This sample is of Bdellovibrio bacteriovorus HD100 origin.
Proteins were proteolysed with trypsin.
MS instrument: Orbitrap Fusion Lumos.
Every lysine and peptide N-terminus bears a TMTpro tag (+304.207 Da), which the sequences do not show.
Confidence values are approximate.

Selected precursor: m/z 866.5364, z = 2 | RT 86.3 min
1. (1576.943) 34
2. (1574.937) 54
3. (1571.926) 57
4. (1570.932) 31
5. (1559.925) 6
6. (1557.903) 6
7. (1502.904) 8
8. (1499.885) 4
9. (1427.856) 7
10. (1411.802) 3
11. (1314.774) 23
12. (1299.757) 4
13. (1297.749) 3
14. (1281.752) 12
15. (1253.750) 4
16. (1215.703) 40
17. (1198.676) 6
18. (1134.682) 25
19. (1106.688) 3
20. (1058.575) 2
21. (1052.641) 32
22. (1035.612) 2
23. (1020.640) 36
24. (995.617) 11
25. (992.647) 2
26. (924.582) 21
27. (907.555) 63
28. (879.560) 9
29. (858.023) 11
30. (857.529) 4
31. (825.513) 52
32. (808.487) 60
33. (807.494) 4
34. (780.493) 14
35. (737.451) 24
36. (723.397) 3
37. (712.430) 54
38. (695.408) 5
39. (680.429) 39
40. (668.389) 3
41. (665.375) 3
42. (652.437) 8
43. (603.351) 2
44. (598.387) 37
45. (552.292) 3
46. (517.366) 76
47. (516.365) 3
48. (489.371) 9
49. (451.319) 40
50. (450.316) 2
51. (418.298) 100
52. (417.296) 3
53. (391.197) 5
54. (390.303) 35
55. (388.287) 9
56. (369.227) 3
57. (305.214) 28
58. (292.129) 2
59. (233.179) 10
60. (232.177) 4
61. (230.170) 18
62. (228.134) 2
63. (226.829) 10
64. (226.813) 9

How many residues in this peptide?
10 residues long.

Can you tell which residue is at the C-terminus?
K (lysine).

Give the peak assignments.
y1: 451.319
y2: 598.387
y3: 712.430
y4: 825.513
y5: 924.582
y6: 995.617
y7: 1052.641
y8: 1215.703
y9: 1314.774
b1: 418.298
b2: 517.366
b3: 680.429
b4: 737.451
b5: 808.487
b6: 907.555
b7: 1020.640
b8: 1134.682
b9: 1281.752
y3-NH3: 695.408
y7-NH3: 1035.612
y8-NH3: 1198.676
y9-NH3: 1297.749
a1: 390.303
a2: 489.371
a3: 652.437
a5: 780.493
a6: 879.560
a7: 992.647
a8: 1106.688
a9: 1253.750
precursor-H2O^2+: 857.529
precursor-NH3^2+: 858.023
int LN: 228.134
int YGA: 292.129
int VYGA: 391.197
tag ion: 305.214

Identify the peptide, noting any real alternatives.
LVYGAVLNFK, very high, 99%

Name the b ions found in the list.
b1, b2, b3, b4, b5, b6, b7, b8 and b9.